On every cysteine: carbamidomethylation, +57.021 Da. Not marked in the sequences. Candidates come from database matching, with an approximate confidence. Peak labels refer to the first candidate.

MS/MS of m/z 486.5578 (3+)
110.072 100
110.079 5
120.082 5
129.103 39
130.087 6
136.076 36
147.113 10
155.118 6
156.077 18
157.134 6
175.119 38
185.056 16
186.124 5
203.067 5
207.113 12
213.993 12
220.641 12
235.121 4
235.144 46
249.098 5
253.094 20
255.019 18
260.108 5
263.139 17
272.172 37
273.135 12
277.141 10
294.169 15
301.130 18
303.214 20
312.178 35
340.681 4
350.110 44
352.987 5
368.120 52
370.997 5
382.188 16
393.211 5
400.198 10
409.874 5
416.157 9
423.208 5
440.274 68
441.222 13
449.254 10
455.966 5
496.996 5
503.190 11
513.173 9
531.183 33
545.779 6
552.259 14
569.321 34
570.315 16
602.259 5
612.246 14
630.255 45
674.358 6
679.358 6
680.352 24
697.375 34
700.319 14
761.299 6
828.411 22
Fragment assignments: 110.072 imm. H, 129.103 y1-H2O, 130.087 y1-NH3, 136.076 imm. Y, 147.113 y1, 203.067 a2, 220.641 y3++, 235.144 int YV-CO, 253.094 int DH, 260.108 int MQ, 263.139 int YV, 273.135 int HY-CO, 294.169 int HR, 301.130 int HY, 303.214 y2, 340.681 y5-NH3++, 350.110 b3-H2O, 368.120 b3, 400.198 int HYV, 409.874 y9+++, 416.157 int DHY, 423.208 int EHR, 440.274 y3, 503.190 a4, 513.173 b4-H2O, 531.183 b4, 545.779 y8++, 569.321 y4, 602.259 a5, 612.246 b5-H2O, 630.255 b5, 679.358 y5-H2O, 680.352 y5-NH3, 697.375 y5, 761.299 b6, 828.411 y6
Potential peptides:
1. DDHYVMQEHRK, 99%
Mods: none
Molecular formula: C61H92N20O20S
Precursor mass error: -0.1 ppm
Intensity explained: 70%
Backbone bonds with an ion: 9 of 10
Protein match: Activated CDC42 kinase 1 (TNK2, Q07912)
Residues the ladder does not order: none

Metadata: Origin (species): Homo sapiens. Note that fragmentation was by HCD.